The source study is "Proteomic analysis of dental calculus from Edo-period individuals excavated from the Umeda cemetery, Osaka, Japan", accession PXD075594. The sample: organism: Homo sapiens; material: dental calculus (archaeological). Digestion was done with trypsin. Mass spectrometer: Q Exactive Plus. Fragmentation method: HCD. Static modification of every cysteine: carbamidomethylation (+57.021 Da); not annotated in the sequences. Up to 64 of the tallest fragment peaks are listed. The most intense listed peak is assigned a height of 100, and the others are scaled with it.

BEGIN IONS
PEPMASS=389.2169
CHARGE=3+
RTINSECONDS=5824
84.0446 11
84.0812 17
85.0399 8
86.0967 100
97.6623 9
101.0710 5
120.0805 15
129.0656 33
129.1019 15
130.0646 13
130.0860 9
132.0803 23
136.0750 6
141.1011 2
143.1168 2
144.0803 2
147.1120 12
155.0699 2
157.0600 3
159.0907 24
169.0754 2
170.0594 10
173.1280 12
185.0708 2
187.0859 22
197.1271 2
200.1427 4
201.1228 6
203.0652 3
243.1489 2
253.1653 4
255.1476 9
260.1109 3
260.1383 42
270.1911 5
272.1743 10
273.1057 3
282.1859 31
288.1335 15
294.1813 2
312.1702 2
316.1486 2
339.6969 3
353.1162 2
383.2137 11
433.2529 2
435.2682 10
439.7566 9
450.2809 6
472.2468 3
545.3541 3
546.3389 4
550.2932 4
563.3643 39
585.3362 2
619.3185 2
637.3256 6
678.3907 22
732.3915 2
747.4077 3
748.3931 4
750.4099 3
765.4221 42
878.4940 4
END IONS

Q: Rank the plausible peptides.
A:
1. TWLSDLRFK, probability 99%

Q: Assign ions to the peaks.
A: 84.0812 -> Imm-K-NH3, 86.0967 -> Imm-L/I, 120.0805 -> Imm-F, 129.1019 -> y1-H2O, 130.0860 -> y1-NH3, 147.1120 -> y1, 159.0907 -> Imm-W, 173.1280 -> int LS-CO, 201.1228 -> int LS, 203.0652 -> int SD, 260.1383 -> a2, 270.1911 -> int LR, 282.1859 -> y4(2+), 288.1335 -> b2, 294.1813 -> y2, 316.1486 -> int LSD, 339.6969 -> y5(2+), 383.2137 -> y6(2+), 433.2529 -> y3-NH3, 439.7566 -> y7(2+), 450.2809 -> y3, 472.2468 -> int SDLR, 545.3541 -> y4-H2O, 546.3389 -> y4-NH3, 563.3643 -> y4, 678.3907 -> y5, 747.4077 -> y6-H2O, 748.3931 -> y6-NH3, 765.4221 -> y6

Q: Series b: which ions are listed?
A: b2.